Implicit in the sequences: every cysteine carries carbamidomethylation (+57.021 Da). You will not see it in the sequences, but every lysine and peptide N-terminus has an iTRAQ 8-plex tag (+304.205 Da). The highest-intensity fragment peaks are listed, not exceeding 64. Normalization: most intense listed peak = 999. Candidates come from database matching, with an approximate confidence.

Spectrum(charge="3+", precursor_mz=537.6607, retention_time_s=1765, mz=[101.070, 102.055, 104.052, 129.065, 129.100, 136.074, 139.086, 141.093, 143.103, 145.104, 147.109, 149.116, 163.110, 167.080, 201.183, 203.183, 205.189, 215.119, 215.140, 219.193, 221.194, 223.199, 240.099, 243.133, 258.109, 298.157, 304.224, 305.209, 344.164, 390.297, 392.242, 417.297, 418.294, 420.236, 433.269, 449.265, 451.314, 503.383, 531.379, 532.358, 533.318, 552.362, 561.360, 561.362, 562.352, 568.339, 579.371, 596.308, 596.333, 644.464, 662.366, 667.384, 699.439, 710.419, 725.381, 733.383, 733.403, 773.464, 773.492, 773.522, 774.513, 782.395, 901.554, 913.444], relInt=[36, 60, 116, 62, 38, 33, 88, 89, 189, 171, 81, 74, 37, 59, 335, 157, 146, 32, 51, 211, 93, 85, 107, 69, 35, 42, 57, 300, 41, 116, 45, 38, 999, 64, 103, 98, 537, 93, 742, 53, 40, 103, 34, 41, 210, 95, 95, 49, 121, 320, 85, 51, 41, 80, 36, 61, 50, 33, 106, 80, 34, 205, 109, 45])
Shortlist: {"LILEQMQK": "very high"}
Mods: only the fixed ones
Elemental formula: C58[13C]14H127N17[15N]2O19S
Calculated monoisotopic mass: 1609.9687 Da
Error: -5.2 ppm
Backbone bonds with an ion: 7 of 7
Source protein: Stress-induced-phosphoprotein 1 (STIP1, A0ABI8AM07)
Position in protein: 506-513
Observed mass: 1609.960 Da
Fragment matches: y1 451.314; y2 579.371; y3 710.419; b1 418.294; b2 531.379; b3 644.464; b4 773.522; b5 901.554; y2-H2O 561.362; y2-NH3 562.352; a1 390.297; a2 503.383; int. LE-CO 215.140; int. EQ-H2O 240.099; int. LE 243.133; int. EQ 258.109; Imm-Q 101.070; Imm-E 102.055; Imm-M 104.052; intact tag 305.209

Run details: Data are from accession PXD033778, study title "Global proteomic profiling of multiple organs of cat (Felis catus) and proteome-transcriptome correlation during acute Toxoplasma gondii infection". The biological source of the sample is Felis catus. Digestion of the proteins employed trypsin. Measured on TripleTOF 5600.